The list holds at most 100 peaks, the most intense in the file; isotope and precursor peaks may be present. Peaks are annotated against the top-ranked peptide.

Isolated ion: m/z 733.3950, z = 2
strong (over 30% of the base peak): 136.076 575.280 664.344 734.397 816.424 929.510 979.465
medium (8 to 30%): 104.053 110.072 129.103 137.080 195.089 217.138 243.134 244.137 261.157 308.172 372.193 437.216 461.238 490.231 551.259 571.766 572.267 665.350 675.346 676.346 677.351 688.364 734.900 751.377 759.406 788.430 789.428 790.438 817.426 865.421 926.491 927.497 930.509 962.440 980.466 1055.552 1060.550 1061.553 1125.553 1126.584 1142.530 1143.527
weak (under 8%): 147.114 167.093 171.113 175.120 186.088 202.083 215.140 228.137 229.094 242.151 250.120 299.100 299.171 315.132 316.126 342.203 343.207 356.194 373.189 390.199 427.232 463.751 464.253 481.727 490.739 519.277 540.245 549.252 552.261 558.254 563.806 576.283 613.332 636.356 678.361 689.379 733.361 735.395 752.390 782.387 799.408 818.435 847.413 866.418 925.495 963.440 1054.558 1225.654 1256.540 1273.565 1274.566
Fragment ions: 175.12 is y1; 675.35 is y6; 788.43 is y7; 925.50 is y8; 243.13 is b2; 342.20 is b3; 215.14 is a2; 110.07 is immonium H
Rank 1: LEVAQHLGENTVR (prob. 60%)

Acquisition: Biological source: Saccharomyces cerevisiae. Percoll-gradient purified mitochondria from YPGlyA-grown cells, guanidine lysis, acetone precipitation, tryptic digestion; Evosep One with Orbitrap Exploris 480, DDA positive mode; searches include phosphoadenosine (HKSTY) and phosphorylation variable modifications. Sample details: material: mitochondria; genotype: fmp40 deletion; method: Orbitrap Exploris 480, DDA positive mode. Digested with trypsin. Fragmentation used: HCD.